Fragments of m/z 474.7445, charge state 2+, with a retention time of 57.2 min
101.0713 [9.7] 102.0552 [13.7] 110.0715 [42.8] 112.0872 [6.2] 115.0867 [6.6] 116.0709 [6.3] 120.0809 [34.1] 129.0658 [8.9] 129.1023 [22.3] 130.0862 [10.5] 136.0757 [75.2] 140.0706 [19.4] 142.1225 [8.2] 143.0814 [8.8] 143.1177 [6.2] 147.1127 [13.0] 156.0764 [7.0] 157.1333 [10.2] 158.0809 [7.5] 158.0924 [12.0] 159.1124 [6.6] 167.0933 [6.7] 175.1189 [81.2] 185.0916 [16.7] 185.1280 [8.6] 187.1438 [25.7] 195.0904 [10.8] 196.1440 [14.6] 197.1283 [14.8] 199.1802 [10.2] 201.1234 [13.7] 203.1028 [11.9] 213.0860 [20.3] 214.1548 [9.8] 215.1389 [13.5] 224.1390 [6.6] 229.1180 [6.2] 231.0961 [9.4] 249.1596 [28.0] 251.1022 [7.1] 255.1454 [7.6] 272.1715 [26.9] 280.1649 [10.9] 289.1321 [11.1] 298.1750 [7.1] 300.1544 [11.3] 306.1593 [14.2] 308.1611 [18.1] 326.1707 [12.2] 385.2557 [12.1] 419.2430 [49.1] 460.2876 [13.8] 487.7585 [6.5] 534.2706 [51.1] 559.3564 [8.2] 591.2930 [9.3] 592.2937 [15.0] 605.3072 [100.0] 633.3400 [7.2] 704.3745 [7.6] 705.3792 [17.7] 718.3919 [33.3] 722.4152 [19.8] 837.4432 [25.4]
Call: ETIADIMR - 99%
Elemental formula: C39H69N11O14S
Theoretical neutral mass: 947.4746 Da
Matched intensity: 38%
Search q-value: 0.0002
Neutral mass: 947.474 Da
Assigned peaks: a1 (102.0552), imm R-NH3 (112.0872), y1-NH3 (158.0924), y1 (175.1189), a2 (203.1028), b2-H2O (213.0860), b2 (231.0961), y2-NH3 (289.1321), int. IAD (300.1544), y2 (306.1593), b3-H2O (326.1707), y3 (419.2430), y4 (534.2706), y5 (605.3072), y6 (718.3919)

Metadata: Sample from Drosophila melanogaster. Enzyme used for proteolysis: trypsin. Mass spectrometer: Q Exactive. Fragmentation method: HCD.